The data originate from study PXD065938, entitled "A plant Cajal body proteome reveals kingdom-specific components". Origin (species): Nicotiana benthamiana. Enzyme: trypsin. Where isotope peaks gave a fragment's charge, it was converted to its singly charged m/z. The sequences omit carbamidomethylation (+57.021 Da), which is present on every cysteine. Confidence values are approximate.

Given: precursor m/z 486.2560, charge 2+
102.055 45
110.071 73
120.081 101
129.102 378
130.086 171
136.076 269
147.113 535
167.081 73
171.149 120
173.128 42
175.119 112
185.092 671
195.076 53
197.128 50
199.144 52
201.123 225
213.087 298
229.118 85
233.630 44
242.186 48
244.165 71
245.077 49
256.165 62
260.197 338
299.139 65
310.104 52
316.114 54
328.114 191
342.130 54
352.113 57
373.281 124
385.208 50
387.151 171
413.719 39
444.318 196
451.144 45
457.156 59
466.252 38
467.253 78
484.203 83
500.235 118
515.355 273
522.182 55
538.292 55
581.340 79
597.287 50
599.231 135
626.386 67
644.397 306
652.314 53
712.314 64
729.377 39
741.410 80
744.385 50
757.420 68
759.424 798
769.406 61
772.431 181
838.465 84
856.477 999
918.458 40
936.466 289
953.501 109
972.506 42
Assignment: DPDQ[Deamidated]AAILK - 99%
Mods: deamidation on Q4; Molecular formula: C42H70N10O16; Calculated mass: 970.4971 Da; Intensity explained: 68%; Backbone bonds with an ion: 8 of 8; Residues the ladder does not order: none
Labelled peaks:
y1-18	129.10
y1-17	130.09
y1	147.11
a2	185.09
b2-18	195.08
b2	213.09
y2-18	242.19
int(DQ[Deamidated])	245.08
int(AAI)	256.17
y2	260.20
b3-18	310.10
int(DQ[Deamidated]A)	316.11
b3	328.11
int(PDQ[Deamidated])	342.13
y3	373.28
int(Q[Deamidated]AAI)	385.21
int(DQ[Deamidated]AA)	387.15
y4	444.32
b4	457.16
int(PDQ[Deamidated]AA)	484.20
y5	515.36
int(PDQ[Deamidated]AAI)	597.29
b6	599.23
y6	644.40
b7	712.31
y7-18	741.41
y7	759.42
y8-18	838.47
y8	856.48